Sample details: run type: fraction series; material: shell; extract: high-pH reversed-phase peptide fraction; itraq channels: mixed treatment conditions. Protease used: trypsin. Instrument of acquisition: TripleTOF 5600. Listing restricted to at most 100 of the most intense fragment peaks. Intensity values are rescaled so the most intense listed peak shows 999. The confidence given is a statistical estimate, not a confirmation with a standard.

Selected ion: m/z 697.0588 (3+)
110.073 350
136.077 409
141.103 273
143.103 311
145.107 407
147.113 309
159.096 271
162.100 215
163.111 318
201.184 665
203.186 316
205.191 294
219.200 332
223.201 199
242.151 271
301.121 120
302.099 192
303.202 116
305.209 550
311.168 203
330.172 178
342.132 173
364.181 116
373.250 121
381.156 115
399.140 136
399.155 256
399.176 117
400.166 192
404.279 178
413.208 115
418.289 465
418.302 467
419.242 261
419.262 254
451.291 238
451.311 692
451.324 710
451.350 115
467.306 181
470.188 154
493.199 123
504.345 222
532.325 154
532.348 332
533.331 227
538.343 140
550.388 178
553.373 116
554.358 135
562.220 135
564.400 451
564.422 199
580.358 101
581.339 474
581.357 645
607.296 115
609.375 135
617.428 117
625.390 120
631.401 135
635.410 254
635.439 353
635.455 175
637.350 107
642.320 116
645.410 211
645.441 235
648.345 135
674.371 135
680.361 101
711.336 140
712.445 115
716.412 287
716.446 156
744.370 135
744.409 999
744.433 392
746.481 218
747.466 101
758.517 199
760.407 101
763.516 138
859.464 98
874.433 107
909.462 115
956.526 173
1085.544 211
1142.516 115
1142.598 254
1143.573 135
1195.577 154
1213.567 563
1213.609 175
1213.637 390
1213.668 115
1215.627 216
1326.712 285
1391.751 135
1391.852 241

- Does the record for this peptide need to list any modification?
  Yes. To be listed: an iTRAQ 8-plex tag on the N-terminus and an iTRAQ 8-plex tag on K13.

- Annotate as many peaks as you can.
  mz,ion
136.077,immonium Y
418.302,b1
451.324,y1
553.373,a2
564.400,y2
581.357,b2
617.428,y3-18
635.439,y3
744.433,b3
746.481,y4-17
1085.544,b6
1195.577,b8-18
1213.609,b8
1326.712,b9

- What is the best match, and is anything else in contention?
  * (+304.21)-LYYPDEGALQALK(+304.21)	0.99

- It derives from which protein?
  glucan endo-1,3-beta-D-glucosidase (Ahy_A03g016188, A0A445E2P7), residues 64 to 76.

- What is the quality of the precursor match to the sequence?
  Referenced to the computed m/z of 697.0645, the error is -8.2 ppm.